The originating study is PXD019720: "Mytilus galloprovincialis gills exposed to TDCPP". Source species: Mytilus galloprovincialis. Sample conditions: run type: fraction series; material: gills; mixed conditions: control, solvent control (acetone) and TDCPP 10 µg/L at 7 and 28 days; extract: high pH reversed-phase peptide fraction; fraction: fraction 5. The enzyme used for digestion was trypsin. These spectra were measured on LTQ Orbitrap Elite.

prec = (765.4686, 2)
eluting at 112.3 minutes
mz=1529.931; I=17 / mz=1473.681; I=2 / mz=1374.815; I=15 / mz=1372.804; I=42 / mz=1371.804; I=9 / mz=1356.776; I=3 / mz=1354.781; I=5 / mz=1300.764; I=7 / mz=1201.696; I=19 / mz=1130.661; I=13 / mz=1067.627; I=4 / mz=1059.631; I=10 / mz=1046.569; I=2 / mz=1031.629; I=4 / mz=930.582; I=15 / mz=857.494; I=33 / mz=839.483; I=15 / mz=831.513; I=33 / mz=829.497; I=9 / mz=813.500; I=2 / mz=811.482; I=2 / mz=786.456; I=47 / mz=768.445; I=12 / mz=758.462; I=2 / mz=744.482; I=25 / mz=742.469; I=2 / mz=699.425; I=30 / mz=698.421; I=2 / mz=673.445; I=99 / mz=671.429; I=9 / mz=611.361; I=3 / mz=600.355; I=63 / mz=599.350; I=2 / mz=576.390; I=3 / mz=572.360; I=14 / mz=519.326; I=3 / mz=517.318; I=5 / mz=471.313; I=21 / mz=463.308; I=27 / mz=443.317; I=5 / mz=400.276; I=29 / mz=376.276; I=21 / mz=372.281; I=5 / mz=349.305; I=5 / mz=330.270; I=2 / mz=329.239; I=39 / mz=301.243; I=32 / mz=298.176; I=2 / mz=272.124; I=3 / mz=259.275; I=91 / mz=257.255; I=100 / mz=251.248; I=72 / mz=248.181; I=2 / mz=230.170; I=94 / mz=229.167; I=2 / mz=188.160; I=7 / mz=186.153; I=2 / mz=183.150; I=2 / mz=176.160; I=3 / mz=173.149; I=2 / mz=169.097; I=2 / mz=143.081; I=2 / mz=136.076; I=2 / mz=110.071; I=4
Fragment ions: 376.276 -> y1 +K[TMT6plex]; 463.308 -> y2 +S; 576.390 -> y3 +L; 673.445 -> y4 +P; 744.482 -> y5 +A; 831.513 -> y6 +S; 930.582 -> y7 +V; 1059.631 -> y8 +E; 1130.661 -> y9 +A; 1201.696 -> y10 +A; 329.239 -> b1 +[TMT6plex]-V; 400.276 -> b2 +A; 471.313 -> b3 +A; 600.355 -> b4 +E; 699.425 -> b5 +V; 786.456 -> b6 +S; 857.494 -> b7 +A; 1067.627 -> b9 +PL; 813.500 -> y6-H2O; 768.445 -> b6-H2O; 839.483 -> b7-H2O; 301.243 -> a1; 372.281 -> a2; 443.317 -> a3; 572.360 -> a4; 671.429 -> a5; 758.462 -> a6; 829.497 -> a7; 1529.931 -> p; 143.081 -> int. AA; 169.097 -> int. AP; 272.124 -> int. AAE; 298.176 -> int. PLS; 230.170 -> cleaved tag
Candidates, best first:
1. [TMT6plex]-VAAEVSAPLSK[TMT6plex] | 0.99
Formula: C63[13C]8H122N14[15N]2O20
Calculated monoisotopic mass: 1528.9230 Da
Matched intensity: 65%
Bonds covered: 10 of 10
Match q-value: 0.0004
Protein: Flotillin (MGAL_10B055719, A0A8B6CV11)
Position in protein: 367-377
Protein's organism: Mytilus galloprovincialis
Measured neutral mass: 1528.923 Da
Residues whose order the peaks leave open: none